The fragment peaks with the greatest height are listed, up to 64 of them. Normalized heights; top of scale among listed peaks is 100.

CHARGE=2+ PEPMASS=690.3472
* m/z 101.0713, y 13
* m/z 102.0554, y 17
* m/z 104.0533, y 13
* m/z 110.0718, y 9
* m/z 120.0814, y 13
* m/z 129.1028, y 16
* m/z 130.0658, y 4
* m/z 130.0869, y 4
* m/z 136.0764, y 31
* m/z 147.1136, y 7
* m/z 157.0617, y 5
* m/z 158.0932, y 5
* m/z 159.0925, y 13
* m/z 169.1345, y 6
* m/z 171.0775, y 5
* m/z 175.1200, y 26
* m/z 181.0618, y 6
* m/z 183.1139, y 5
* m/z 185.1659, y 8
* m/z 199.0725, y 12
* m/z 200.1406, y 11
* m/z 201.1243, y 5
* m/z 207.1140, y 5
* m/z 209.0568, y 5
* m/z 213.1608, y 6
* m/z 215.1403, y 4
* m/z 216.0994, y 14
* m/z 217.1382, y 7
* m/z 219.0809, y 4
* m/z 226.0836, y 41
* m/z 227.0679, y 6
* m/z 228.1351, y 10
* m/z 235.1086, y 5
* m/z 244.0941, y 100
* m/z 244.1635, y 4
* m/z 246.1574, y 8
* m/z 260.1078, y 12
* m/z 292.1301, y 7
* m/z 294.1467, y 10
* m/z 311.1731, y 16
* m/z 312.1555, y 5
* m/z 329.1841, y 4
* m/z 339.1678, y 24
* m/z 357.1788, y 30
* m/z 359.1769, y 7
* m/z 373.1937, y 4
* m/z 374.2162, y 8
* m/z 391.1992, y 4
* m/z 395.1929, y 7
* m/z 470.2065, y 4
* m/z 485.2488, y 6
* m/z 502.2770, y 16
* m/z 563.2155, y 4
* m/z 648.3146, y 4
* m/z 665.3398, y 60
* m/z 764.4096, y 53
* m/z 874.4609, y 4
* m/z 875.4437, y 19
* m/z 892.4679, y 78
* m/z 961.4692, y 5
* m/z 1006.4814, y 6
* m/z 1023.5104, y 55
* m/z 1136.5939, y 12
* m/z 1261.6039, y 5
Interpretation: ENLMQVYQQAR
Certainty: 99%
Close rivals: none found
Mods: none
Precursor mass error: +9.8 ppm
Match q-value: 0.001
Observed mass: 1378.680 Da
Cleavage: one end was not made by the enzyme
Residues the ladder does not order: E1-N2
Peak labels:
mz,ion
244.0941,b2
892.4679,y7
665.3398,y5
1023.5104,y8
764.4096,y6
226.0836,b2-H2O
136.0764,imm Y
357.1788,b3
175.1200,y1
339.1678,b3-H2O
875.4437,y7-NH3
102.0554,a1
502.2770,y4
216.0994,a2
104.0533,imm M
101.0713,imm Q
1136.5939,y9
260.1078,MQ internal
200.1406,NL-CO internal
228.1351,NL internal
374.2162,y3
246.1574,y2
359.1769,NLM internal
292.1301,YQ internal
227.0679,b2-NH3
485.2488,y4-NH3
158.0932,y1-NH3
648.3146,y5-NH3
391.1992,QVY internal
470.2065,b4-H2O
329.1841,a3
373.1937,LMQ internal

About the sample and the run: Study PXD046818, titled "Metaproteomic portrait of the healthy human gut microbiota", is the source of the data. Fecal samples from existing datasets; LC-MS/MS data-dependent label-free acquisition on Orbitrap instruments, no subcellular or offline peptide fractionation; preparation per original studies. Proteolysis was carried out with trypsin. MS2 spectra: HCD, acquired on orbitrap.